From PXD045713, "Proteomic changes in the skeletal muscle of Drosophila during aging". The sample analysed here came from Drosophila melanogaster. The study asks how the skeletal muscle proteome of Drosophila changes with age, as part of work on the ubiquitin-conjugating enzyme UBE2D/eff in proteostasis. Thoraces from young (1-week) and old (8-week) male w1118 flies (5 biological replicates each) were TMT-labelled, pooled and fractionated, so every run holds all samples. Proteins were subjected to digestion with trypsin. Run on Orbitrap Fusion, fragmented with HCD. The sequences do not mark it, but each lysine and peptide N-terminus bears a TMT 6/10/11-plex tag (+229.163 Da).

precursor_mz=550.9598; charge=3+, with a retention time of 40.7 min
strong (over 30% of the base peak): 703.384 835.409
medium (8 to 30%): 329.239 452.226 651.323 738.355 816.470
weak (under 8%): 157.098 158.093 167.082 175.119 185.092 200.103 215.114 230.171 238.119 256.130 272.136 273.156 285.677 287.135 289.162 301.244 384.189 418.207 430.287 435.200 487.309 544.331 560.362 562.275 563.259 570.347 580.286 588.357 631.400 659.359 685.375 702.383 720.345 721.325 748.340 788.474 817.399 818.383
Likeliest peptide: VTGTDIPSAQYGGR (prob. 99%)
Elemental formula: C68[13C]4H116N19[15N]O24
Precursor error: -0.0 ppm
Matched intensity: 94%
Residues the ladder does not order: none
Labelled peaks:
internal PS-CO: 157.10
y1-NH3: 158.09
internal PS-H2O: 167.08
y1: 175.12
internal PS: 185.09
internal AQ: 200.10
y2-NH3: 215.11
cleaved tag: 230.17
internal PSA-H2O: 238.12
internal PSA: 256.13
y3-NH3: 272.14
internal SAQ: 287.14
y3: 289.16
a1: 301.24
b1: 329.24
internal PSAQ: 384.19
y8(2+): 418.21
b2: 430.29
y4-NH3: 435.20
y4: 452.23
b3: 487.31
a4: 560.36
y5-NH3: 563.26
b4-H2O: 570.35
y5: 580.29
b4: 588.36
y6: 651.32
b5-H2O: 685.38
b5: 703.38
y7-H2O: 720.35
y7-NH3: 721.33
y7: 738.36
a6: 788.47
b6: 816.47
y8-H2O: 817.40
y8-NH3: 818.38
y8: 835.41